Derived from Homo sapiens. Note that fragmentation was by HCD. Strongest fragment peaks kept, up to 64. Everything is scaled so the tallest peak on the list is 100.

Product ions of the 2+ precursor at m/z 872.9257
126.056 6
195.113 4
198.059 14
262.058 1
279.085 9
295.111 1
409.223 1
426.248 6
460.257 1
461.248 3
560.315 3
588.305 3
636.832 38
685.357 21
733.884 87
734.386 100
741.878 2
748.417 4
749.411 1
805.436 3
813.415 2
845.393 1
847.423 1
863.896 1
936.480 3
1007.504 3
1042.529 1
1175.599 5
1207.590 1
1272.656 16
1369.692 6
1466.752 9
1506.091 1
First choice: MM(ox)PPPPAAMGPPGAPPGR [0.70] or M(ox)MPPPPAAMGPPGAPPGR [0.25]
The fragments leave the site open.
From protein: Segment polarity protein dishevelled homolog DVL-3 (DVL3, Q92997)
Protein positions: 668-685
Annotated peaks under the best match: 426.248 y4; 748.417 y8; 805.436 y9; 936.480 y10; 1007.504 y11; 1175.599 y13; 588.305 y13++; 1272.656 y14; 636.832 y14++; 1369.692 y15; 685.357 y15++; 1466.752 y16; 733.884 y16++; 279.085 b2; 409.223 y4-NH3; 195.113 int PP; 460.257 int PPPPA; 734.386 y16++ 13C